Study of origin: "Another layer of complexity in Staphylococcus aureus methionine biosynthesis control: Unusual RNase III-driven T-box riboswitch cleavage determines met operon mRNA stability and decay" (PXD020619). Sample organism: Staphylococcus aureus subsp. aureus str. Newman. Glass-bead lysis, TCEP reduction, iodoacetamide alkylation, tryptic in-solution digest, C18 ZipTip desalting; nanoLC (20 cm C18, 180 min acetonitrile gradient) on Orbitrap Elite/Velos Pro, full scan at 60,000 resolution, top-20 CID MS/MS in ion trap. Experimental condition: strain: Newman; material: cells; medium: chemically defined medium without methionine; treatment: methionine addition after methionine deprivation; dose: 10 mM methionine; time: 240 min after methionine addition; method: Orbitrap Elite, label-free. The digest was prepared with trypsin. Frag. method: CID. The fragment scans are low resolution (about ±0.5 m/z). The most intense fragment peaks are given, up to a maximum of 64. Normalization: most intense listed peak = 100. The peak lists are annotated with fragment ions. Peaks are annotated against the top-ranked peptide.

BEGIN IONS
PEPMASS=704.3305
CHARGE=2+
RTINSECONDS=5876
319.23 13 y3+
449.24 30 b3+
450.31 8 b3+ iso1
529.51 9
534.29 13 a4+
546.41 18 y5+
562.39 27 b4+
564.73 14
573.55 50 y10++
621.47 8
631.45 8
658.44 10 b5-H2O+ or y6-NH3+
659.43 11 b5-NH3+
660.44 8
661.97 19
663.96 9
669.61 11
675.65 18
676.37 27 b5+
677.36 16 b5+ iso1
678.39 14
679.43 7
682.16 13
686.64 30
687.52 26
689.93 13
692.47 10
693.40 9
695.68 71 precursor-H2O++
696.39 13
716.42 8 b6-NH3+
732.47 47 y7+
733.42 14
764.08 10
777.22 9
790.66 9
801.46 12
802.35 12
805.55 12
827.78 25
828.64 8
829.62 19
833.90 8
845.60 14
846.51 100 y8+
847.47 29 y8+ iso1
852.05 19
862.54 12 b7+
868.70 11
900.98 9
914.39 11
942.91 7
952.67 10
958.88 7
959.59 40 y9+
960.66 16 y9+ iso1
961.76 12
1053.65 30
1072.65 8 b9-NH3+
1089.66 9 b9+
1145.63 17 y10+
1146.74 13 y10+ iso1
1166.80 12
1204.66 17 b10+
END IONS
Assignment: FDWLNGENLDGK (confident)
Mods: none
Molecular formula: C63H90N16O21
Calculated mass: 1406.6466 Da
Intensity explained: 54%
Backbone bonds with an ion: 7 of 11